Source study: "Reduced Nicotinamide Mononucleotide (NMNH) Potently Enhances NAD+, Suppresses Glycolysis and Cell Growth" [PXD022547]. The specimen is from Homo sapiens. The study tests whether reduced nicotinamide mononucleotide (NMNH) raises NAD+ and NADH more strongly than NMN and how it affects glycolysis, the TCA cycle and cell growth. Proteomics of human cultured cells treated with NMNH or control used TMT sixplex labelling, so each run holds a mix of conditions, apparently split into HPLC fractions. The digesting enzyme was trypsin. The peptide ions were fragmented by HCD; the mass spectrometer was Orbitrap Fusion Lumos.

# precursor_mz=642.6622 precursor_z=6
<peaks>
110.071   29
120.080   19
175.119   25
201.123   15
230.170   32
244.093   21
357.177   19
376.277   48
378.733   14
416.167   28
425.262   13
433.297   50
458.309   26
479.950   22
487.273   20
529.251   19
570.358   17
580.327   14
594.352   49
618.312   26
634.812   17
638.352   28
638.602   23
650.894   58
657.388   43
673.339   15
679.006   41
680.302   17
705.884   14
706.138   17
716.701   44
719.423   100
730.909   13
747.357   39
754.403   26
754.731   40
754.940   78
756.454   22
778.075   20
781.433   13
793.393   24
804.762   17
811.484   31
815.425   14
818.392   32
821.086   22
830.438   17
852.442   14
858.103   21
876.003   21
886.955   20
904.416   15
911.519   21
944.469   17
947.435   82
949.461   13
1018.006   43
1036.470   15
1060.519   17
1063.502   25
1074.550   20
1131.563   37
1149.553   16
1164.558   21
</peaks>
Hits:
  IDQLEGDHQLIQEALIFDNK[+229.1629]HTNYTMEHIR [99%]
PTMs: a TMT 6/10/11-plex tag on K20; Intensity explained: 31%; Backbone bonds with an ion: 15 of 29; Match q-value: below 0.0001; Order taken from the database: I1-Q3, L4-Q9, I11-Q12, N19-H21, Y24-E27, H28-I29
Assigned peaks:
* 175.119 = y1
* 425.262 = y3
* 949.461 = y7
* 1063.502 = y8
* 1164.558 = y9
* 886.955 = y12²⁺
* 944.469 = y13²⁺
* 1018.006 = y14²⁺
* 679.006 = y14³⁺
* 1074.550 = y15²⁺
* 716.701 = y15³⁺
* 754.403 = y16³⁺
* 778.075 = y17³⁺
* 821.086 = y18³⁺
* 357.177 = b3
* 1036.470 = b9
* 1149.553 = b10
* 852.442 = b15²⁺
* 201.123 = a2
* 110.071 = Imm-H
* 120.080 = Imm-F
* 230.170 = whole tag
* 754.731 = y16³⁺ iso1